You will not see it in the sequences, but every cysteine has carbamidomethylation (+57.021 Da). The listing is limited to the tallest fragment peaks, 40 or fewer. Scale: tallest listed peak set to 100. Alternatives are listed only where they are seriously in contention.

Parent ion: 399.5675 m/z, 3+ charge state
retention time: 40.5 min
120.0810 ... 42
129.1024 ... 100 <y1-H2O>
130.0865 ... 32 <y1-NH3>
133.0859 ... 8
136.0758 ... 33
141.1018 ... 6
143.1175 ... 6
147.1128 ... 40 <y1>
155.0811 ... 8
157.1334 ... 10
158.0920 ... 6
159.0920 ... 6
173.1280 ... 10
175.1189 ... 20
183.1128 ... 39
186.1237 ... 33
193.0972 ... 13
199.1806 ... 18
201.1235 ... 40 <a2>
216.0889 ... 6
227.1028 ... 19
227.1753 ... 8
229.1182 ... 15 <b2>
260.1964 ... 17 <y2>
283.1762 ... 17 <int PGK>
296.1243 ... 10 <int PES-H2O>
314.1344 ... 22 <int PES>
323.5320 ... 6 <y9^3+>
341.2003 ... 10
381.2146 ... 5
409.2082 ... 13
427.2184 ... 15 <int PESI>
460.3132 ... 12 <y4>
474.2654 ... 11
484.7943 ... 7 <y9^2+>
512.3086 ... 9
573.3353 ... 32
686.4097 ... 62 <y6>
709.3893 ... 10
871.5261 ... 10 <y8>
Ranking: {"LDPGKPESILK": "99%"}
PTMs: none
Chemical formula: C54H93N13O17
Calculated monoisotopic mass: 1195.6812 Da
Error: -0.5 ppm
Matched intensity: 52%
Backbone bonds with an ion: 6 of 10
Neutral mass: 1195.681 Da
Order not shown by the fragments: L1-D2, G4-K5, P6-E7, S8-I9

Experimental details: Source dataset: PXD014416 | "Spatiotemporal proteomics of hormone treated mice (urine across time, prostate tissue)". Organism(s): Mus musculus. Sample conditions: material: prostate; treatment: untreated; time: 8 weeks. Enzyme: trypsin. Instrument: Q Exactive, HCD.